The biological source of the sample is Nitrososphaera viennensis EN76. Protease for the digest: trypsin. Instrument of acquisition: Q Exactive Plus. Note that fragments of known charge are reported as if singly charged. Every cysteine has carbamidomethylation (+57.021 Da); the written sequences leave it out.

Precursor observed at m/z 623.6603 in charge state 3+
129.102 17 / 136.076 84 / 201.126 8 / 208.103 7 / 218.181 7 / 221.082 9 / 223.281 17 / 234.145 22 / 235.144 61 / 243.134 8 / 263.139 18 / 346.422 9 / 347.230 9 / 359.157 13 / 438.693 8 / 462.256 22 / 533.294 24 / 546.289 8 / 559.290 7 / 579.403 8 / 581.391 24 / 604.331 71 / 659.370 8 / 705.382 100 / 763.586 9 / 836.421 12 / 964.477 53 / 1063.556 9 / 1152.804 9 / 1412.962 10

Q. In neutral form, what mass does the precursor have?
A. (m/z − 1.00728) × 3 = 1867.959 Da.

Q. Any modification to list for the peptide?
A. None to report.

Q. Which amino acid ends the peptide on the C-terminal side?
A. Lysine, K.

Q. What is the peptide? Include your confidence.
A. VYTSLLEVGAMTAADISK
Estimated confidence: 0.99

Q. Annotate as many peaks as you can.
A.
705.382  y7
136.076  immonium Y
604.331  y6
235.144  a2
964.477  y10
533.294  y5
462.256  y4
234.145  y2
263.139  b2
129.102  y1-H2O
359.157  int TAAD
836.421  y8
347.230  y3
1063.556  y11
659.370  b6-H2O
243.134  int LE
546.289  b5-H2O

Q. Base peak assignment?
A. m/z 705.382 is labelled y7, which refers to the last 7 residues (TAADISK), charge 1+.

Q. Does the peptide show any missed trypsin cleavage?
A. Missed cleavages: none.